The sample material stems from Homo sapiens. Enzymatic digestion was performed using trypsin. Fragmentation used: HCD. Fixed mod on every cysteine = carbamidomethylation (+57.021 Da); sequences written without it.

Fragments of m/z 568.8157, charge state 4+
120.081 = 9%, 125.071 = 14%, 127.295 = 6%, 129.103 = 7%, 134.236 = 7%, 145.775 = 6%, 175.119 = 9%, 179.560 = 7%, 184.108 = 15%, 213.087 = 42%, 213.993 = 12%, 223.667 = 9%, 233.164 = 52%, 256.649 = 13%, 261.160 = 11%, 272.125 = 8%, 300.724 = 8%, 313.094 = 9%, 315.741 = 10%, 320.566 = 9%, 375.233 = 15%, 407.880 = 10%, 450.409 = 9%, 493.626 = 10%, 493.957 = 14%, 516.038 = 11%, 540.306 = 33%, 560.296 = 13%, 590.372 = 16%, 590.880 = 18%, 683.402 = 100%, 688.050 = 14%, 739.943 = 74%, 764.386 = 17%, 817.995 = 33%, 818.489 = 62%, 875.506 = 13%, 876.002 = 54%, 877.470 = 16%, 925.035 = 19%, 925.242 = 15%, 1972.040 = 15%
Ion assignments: 175.119 = y1, 375.233 = y3, 256.649 = y4++, 590.372 = y10++, 683.402 = y12++, 739.943 = y13++, 493.626 = y13+++, 817.995 = y15++, 875.506 = y16++, 925.035 = y17++, 516.038 = y19++++, 540.306 = y20++++, 184.108 = a2, 272.125 = VDG internal, 493.957 = y13+++ isotope, 590.880 = y10++ isotope
Possible peptides:
#1 NPPDVDGVIGEIRLSVVHTVR | 0.90
PTMs: none; Formula: C99H166N30O31; Mass error: +0.1 ppm; Matched intensity: 48%; Bonds covered: 11 of 20; Protein: Myelin protein zero-like protein 2 (MPZL2, O60487); Residues: 127-147